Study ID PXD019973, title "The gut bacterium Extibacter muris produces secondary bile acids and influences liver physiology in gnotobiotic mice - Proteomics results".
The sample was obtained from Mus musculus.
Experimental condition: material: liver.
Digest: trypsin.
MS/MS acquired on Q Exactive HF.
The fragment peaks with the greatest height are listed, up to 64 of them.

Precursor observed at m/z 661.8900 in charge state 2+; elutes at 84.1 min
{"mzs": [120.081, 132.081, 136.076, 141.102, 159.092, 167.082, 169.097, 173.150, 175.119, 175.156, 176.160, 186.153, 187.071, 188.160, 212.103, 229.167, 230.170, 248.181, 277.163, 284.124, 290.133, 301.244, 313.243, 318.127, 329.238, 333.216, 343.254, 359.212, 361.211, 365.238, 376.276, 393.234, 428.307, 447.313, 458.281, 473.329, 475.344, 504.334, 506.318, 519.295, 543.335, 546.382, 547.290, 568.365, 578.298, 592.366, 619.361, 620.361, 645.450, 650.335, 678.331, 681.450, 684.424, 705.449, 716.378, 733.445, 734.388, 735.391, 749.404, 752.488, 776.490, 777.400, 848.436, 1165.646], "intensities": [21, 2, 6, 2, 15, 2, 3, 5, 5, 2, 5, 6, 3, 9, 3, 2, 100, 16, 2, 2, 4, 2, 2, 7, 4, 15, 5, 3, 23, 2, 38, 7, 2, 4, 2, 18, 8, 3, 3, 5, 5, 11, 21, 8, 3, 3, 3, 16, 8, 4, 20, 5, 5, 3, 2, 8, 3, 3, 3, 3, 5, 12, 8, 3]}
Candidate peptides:
#1 (tmt)-MWMVAVK(tmt): 0.99
Chemical formula: C56[13C]8H105N11[15N]2O12S2
Calculated mass: 1321.7656 Da
Error: -0.1 ppm
Explained intensity: 55%
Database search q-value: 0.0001
From protein: Acyl-CoA-binding domain-containing protein 5 (Acbd5, Q5XG73)
Position in protein: 343-349
Taxon: Mus musculus
Observed mass: 1321.765 Da
Labelled peaks: 159.09 imm(W) | 230.17 cleaved tag | 333.22 a1+ | 361.21 b1+ | 376.28 y1+ | 475.34 y2+ | 519.30 a2+ | 546.38 y3+ | 547.29 b2+ | 645.45 y4+ | 650.34 a3+ | 678.33 b3+ | 749.40 a4+ | 776.49 y5+ | 777.40 b4+ | 848.44 b5+